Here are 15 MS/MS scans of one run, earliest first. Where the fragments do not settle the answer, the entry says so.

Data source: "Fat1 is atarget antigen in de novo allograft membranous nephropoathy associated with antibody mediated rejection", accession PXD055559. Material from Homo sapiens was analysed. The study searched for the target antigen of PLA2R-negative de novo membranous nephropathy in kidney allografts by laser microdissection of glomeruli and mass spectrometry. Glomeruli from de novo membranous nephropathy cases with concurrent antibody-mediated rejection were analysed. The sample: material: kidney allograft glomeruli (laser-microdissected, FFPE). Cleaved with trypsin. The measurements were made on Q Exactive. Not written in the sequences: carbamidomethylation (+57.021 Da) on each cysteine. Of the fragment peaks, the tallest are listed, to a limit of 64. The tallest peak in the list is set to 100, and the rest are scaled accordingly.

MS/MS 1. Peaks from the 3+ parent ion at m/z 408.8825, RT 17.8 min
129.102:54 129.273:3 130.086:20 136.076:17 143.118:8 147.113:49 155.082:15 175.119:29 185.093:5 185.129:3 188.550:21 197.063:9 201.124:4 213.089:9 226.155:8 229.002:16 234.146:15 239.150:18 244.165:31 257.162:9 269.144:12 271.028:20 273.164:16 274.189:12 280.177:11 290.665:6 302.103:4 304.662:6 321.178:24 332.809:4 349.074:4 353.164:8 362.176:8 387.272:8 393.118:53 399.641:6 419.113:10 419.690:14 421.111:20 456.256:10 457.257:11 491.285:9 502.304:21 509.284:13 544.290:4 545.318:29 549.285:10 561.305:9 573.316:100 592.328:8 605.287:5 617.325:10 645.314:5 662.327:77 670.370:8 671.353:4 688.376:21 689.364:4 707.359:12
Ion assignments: y1 (175.119); y2 (274.189); y3 (387.272); y4 (502.304); y5 (617.325); y9 2+ (544.290); b2 (280.177); b4 2+ (269.144); b5 2+ (304.662); b6 2+ (362.176); b7 2+ (419.690); y2-NH3 (257.162)
Best candidate: HK(+14.02)QEADDIVR - 0.90
Modifications: methylation on K2
Elemental formula: C51H85N17O18
Protein: Laminin subunit gamma-1 (LAMC1, P11047)

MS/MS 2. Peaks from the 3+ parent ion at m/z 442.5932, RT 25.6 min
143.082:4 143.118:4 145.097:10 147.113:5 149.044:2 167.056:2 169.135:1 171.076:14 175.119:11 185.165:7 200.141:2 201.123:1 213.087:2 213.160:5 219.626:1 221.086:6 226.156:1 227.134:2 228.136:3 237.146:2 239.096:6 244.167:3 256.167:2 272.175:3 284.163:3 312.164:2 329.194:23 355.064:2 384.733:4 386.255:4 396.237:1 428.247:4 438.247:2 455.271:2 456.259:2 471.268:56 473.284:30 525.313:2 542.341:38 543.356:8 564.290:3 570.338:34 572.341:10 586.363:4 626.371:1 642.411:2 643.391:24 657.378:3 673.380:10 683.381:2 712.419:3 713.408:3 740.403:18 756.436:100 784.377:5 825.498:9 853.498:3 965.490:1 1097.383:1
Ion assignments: no ion series assigned
Best candidate: not identified

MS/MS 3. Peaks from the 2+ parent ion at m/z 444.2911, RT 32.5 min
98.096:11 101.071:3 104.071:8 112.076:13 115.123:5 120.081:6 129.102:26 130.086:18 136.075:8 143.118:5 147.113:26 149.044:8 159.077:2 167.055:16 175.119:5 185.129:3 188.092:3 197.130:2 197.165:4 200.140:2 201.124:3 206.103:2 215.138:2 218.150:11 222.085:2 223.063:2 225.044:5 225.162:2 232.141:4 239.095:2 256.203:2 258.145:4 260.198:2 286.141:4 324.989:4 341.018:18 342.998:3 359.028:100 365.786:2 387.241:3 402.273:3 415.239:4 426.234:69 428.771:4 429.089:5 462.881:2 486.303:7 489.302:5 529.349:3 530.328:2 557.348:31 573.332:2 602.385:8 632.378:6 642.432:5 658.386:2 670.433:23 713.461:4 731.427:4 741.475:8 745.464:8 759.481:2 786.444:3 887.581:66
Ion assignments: y1 (147.113); y2 (218.150); y4 (402.273); y6 (632.378); y7 (745.464); b2 (256.203); b3 (387.241); b4 (486.303); b5 (557.348); b6 (670.433); b7 (741.475); y1-H2O (129.102); y1-NH3 (130.086); y2-H2O (200.140); y2-NH3 (201.124); a1 (115.123); a5 (529.349); int. LMVA (415.239)
Best candidate: K(+14.02)LMVALAK - 0.90
Modifications: methylation on K1
Elemental formula: C41H78N10O9S

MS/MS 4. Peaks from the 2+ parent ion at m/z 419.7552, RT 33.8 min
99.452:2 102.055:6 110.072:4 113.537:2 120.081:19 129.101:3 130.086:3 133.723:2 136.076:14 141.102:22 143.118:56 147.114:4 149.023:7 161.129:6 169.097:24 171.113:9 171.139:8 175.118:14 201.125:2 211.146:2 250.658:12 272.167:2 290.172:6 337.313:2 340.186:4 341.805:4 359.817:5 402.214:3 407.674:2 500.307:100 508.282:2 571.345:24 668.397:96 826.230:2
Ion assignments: y1 (147.114); y2 (290.172); y4 (500.307); y4 2+ (250.658); y5 (571.345); y6 (668.397); b2 (171.113); y1-H2O (129.101); y1-NH3 (130.086); a2 (143.118); int. PA-CO (141.102); int. PA (169.097); int. LP (211.146)
Best candidate: GLPAPIE(+14.02)K - 0.60; or GLPAPIEK(+14.02) - 0.30

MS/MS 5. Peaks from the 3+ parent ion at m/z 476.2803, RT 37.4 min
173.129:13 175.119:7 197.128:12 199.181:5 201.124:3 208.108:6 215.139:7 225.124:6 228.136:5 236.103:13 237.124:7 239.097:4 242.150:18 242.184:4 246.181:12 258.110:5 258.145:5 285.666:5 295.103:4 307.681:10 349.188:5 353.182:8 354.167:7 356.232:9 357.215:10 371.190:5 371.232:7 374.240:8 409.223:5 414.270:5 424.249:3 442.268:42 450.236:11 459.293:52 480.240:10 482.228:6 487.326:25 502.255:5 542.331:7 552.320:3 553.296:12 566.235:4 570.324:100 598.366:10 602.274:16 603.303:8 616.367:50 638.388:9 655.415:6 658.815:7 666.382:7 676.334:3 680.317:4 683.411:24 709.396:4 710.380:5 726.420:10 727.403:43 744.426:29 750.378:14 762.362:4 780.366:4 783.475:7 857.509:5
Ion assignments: y2 (246.181); y3 (374.240); y4 (487.326); y5 (616.367); y6 (744.426); y7 (857.509); b2 (242.184); b3 (371.232); b4 (442.268); b5 (570.324); b5 2+ (285.666); b6 (683.411); y3-H2O (356.232); y3-NH3 (357.215); y6-H2O (726.420); y6-NH3 (727.403); b5-H2O (552.320); b5-NH3 (553.296); b6-NH3 (666.382); a4 (414.270); a5 (542.331); a6 (655.415); int. QV (228.136); int. QL (242.150); int. QE (258.110)
Best candidate: K(+14.02)VEAQLQELQVK - 0.80; or KVE(+14.02)AQLQELQVK - 0.05
Protein: Myosin-9 (MYH9, P35579)

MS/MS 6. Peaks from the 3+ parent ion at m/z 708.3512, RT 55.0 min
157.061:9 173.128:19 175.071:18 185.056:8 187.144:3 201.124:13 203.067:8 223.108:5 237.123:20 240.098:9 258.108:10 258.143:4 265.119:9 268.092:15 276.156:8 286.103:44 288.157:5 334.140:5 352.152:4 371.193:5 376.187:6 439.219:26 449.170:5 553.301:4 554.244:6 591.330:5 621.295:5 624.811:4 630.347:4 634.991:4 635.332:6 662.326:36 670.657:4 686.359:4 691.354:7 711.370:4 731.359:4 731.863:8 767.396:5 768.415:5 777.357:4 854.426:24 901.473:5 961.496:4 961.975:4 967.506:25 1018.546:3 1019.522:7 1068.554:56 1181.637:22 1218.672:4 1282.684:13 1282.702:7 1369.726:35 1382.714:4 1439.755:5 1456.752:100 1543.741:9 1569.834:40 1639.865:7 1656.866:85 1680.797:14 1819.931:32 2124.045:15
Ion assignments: y2 (276.156); y3 (439.219); y4 (554.244); y6 (767.396); y7 (854.426); y8 (967.506); y9 (1068.554); y10 (1181.637); y10 2+ (591.330); y11 (1282.684); y12 (1369.726); y13 (1456.752); y14 (1569.834); y15 (1656.866); y16 (1819.931); b2 (203.067); y2-H2O (258.143); y15-NH3 (1639.865); y16-H2O 2+ (901.473); b2-H2O (185.056); b3-H2O (286.103); b4-H2O (449.170); a2 (175.071); int. SL-CO (173.128); int. SL (201.124); int. TY-CO (237.123); int. TY (265.119); int. SLS (288.157); int. STY-H2O (334.140); int. STY (352.152)
Best candidate: DSTYSLSSTLTLSK(+14.02)ADYEK - 0.85
Modifications: methylation on K14
Elemental formula: C92H147N21O36

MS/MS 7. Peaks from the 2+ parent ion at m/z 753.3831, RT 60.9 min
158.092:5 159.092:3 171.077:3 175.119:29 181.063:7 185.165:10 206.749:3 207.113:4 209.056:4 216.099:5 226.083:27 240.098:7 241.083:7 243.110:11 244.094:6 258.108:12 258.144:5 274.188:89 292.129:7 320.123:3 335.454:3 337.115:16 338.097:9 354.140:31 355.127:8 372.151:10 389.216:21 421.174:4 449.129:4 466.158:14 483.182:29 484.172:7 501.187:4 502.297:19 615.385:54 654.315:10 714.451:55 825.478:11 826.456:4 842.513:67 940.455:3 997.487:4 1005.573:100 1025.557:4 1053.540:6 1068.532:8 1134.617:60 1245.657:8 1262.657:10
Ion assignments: y1 (175.119); y2 (274.188); y3 (389.216); y4 (502.297); y5 (615.385); y6 (714.451); y7 (842.513); y8 (1005.573); y9 (1134.617); y10 (1262.657); b2 (244.094); b3 (372.151); b4 (501.187); y1-NH3 (158.092); y7-NH3 (825.478); y10-NH3 (1245.657); b2-H2O (226.083); b3-H2O (354.140); b3-NH3 (355.127); b4-H2O (483.182); b4-NH3 (484.172); a2 (216.099); int. QE-H2O (240.098); int. QE (258.108); int. YQ (292.129); int. QEY (421.174)
Best candidate: QN(+0.98)QEYQVLLDVR - 0.55; or Q(+0.98)NQEYQVLLDVR - 0.40

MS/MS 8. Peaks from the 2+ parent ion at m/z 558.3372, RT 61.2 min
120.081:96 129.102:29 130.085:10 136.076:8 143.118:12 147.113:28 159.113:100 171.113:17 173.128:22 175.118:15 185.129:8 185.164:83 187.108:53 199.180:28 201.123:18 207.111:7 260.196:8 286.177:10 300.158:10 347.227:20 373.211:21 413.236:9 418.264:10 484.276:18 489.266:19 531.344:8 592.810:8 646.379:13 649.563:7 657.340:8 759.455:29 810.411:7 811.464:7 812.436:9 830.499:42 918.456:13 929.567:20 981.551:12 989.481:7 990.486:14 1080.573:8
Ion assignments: y1 (147.113); y3 (347.227); y4 (418.264); y5 (531.344); y6 (646.379); y7 (759.455); y8 (830.499); y9 (929.567); b2 (187.108); b3 (286.177); y1-H2O (129.102); y1-NH3 (130.085); a2 (159.113); int. ALD (300.158); int. ALDL (413.236)
Best candidate: SVVALDLAISK - 0.98
Modifications: none
Elemental formula: C50H90N12O16
Protein: Nidogen-1 (NID1, P14543)

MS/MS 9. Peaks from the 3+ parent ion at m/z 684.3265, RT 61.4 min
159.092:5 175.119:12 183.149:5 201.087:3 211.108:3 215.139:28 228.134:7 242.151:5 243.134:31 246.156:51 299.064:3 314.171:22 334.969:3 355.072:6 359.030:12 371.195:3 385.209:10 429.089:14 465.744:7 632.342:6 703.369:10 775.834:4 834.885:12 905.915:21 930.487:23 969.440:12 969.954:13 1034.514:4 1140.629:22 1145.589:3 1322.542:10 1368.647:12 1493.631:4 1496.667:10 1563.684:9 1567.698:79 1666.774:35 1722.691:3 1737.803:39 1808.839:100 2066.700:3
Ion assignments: y1 (175.119); y2 (246.156); y6 (632.342); y7 (703.369); y14 (1496.667); y15 (1567.698); y16 (1666.774); y17 (1737.803); y18 (1808.839); y19 2+ (969.440); b2 (243.134); b3 (314.171); b4 (385.209); y15-NH3 2+ (775.834); a2 (215.139); int. EA (201.087); int. AAV (242.151); int. EAAV (371.195)
Best candidate: LEAAVAEAEQQGEAALSDAR plus a sodium ion in place of a proton (+21.982 Da), site not determined - 0.90
Protein: Keratin, type II cuticular Hb5 (KRT85, P78386)

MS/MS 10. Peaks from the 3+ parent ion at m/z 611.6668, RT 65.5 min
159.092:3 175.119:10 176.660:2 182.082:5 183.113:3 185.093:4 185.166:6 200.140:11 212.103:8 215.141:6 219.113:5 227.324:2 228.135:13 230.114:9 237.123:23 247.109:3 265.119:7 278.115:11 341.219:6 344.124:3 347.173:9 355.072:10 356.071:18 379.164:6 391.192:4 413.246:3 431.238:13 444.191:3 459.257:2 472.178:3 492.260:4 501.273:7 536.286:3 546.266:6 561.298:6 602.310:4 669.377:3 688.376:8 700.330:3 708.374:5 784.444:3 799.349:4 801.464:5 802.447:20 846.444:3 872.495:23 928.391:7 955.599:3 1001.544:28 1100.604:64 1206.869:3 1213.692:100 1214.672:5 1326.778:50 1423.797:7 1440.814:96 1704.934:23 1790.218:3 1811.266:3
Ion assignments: no ion series assigned
Best candidate: not identified

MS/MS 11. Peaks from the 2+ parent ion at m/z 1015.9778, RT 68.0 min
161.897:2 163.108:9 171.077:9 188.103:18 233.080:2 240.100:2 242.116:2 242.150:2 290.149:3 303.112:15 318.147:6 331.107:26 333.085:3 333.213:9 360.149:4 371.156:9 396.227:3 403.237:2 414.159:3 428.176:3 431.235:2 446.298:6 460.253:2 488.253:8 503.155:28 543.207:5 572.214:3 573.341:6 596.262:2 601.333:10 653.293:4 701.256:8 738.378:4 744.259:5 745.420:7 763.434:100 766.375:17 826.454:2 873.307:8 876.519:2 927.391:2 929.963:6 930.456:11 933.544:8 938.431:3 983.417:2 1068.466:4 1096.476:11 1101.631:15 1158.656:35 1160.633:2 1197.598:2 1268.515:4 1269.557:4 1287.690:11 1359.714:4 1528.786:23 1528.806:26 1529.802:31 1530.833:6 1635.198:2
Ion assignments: no ion series assigned
Best candidate: none found

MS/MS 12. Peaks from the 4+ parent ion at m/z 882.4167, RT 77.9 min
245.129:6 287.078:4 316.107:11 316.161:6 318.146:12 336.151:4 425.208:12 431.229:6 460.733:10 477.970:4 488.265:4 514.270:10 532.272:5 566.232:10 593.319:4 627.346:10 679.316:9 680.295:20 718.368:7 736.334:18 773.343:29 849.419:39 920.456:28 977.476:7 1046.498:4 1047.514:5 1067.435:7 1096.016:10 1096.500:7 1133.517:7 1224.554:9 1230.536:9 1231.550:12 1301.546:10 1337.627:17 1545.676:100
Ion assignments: y2 (316.107); y5 (680.295); y8 (1067.435); y9 (1230.536); y10 (1301.546); y12 (1545.676); y12 2+ (773.343); b5 (566.232); b6 (679.316); b7 (736.334); b8 (849.419); b8 2+ (425.208); b9 (920.456); b9 2+ (460.733); b10 (977.476); b12 (1224.554); b13 (1337.627); b11-H2O (1046.498); int. PF (245.129); int. PVFS (431.229); y9 iso1 (1231.550)
Best candidate: AHNQDLGLAGSCLPVFSTLPFAYCNIHQVCH - 0.90
Modifications: only the fixed ones
Elemental formula: C155H232N44O45S3
Protein: Collagen alpha-4(IV) chain (COL4A4, P53420)

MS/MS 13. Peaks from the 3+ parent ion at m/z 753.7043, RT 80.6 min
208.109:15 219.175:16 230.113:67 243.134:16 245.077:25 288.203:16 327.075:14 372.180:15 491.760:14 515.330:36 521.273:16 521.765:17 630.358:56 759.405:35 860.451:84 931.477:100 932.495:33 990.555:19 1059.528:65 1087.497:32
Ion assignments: y2 (288.203); y4 (515.330); y5 (630.358); y6 (759.405); y7 (860.451); y8 (931.477); y9 (1059.528); b2 (230.113); b9 (1087.497); y9-H2O 2+ (521.273); y9-NH3 2+ (521.765); int. LE (243.134); int. ED (245.077)
Best candidate: TQLEELEDELQATEDAK(+27.99)LR - 0.90
Modifications: formylation on K17
Elemental formula: C94H155N25O39

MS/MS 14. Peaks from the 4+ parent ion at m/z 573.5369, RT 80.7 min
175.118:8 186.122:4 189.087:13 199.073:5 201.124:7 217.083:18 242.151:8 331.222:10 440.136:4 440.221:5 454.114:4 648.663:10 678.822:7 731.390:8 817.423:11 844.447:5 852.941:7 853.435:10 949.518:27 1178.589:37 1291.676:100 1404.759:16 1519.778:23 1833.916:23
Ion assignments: y1 (175.118); y2 (331.222); y7 (949.518); y9 (1178.589); y10 (1291.676); y11 (1404.759); y12 (1519.778); y13 2+ (817.423); y14 2+ (852.941); y15 (1833.916); b2 (217.083); b2-H2O (199.073); b4-H2O (440.221); a2 (189.087); int. LQ (242.151); y14 2+ iso1 (853.435)
Best candidate: DTLQEANDILNN(+0.98)LKDFDRR - 0.65; or DTLQEANDILN(+0.98)NLKDFDRR - 0.30
Protein: Laminin subunit gamma-1 (LAMC1, P11047)

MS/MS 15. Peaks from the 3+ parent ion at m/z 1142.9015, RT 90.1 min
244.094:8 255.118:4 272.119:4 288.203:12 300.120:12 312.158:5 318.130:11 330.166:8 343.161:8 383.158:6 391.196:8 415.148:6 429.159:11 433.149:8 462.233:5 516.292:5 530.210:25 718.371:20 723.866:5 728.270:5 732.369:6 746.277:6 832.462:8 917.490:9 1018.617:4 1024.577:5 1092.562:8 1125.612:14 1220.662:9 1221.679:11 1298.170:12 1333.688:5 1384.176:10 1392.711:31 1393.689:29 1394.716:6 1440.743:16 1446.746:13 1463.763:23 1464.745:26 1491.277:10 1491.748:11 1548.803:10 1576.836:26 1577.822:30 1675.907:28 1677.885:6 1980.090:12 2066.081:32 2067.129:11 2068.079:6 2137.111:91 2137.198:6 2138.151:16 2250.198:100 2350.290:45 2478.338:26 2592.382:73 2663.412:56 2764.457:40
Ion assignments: y2 (288.203); y6 (718.371); y9 (1092.562); y10 (1220.662); y12 (1392.711); y13 (1463.763); y13 2+ (732.369); y14 (1576.836); y15 (1675.907); y18 (2066.081); y19 (2137.111); y20 (2250.198); y20 2+ (1125.612); y23 (2592.382); y24 (2663.412); y25 (2764.457); y13-NH3 (1446.746); y13-NH3 2+ (723.866); b4-H2O (429.159); b5-H2O (530.210); b7-H2O (746.277); int. DQ (244.094); int. TTD-H2O (300.120); int. TTD (318.130); int. DQV (343.161); int. SFK(+27.99) (391.196); int. ASFK(+27.99) (462.233)
Best candidate: ETTDTDTADQVIASFK(+27.99)VLAGDKNFITAEELR - 0.30; or ETTDTDTADQVIAS(+27.99)FKVLAGDKNFITAEELR - 0.05